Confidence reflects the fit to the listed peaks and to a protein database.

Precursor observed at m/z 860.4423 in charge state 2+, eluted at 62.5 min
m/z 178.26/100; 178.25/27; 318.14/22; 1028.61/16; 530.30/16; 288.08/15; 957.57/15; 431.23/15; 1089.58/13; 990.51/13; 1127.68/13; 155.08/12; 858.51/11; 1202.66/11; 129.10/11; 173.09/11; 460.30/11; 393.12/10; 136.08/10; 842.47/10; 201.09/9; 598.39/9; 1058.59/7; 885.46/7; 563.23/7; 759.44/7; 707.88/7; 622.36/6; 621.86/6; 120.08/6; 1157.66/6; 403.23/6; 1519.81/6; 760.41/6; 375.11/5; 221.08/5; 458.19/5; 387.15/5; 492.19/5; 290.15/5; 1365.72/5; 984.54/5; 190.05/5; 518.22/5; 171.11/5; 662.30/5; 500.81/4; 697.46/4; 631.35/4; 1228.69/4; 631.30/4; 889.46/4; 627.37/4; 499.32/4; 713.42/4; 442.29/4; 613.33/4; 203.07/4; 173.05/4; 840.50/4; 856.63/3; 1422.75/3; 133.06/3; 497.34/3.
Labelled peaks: {"221.08": "y2+", "393.12": "y4+", "492.19": "y5+", "563.23": "y6+", "662.30": "y7+", "889.46": "y9+", "990.51": "y10+", "1089.58": "y11+", "1202.66": "y12+", "1365.72": "y13+", "1422.75": "y14+", "1519.81": "y15+", "760.41": "y15++", "201.09": "b2+", "518.22": "b5+", "631.30": "b6+", "1058.59": "b10+", "1157.66": "b11+", "1228.69": "b12+", "203.07": "y2-H2O+", "375.11": "y4-H2O+", "173.09": "a2+", "288.08": "internal DGD", "318.14": "internal PGY", "387.15": "internal VDGD", "431.23": "internal PGYL", "530.30": "internal PGYLV", "631.35": "internal PGYLVT", "136.08": "Y immonium"}
Putative IDs:
- AEPGYLVTKVVAVDGDS (confidence 99%)
Theoretical neutral mass: 1718.8727 Da | Precursor mass error: -1.5 ppm | Intensity explained: 40% | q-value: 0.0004 | Stretches of unproven order: A1-E2, K9-V10, D14-G15, D16-S17

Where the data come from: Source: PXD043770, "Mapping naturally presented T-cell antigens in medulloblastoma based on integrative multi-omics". The material is from Homo sapiens. Conditions of this sample: material: brain tumor tissue; clinical group: medulloblastoma; extract: HLA class II immunoprecipitation (Tü39 and L243). There was no protease digestion in this experiment. Acquisition details: instrument Orbitrap Fusion Lumos, fragmentation HCD.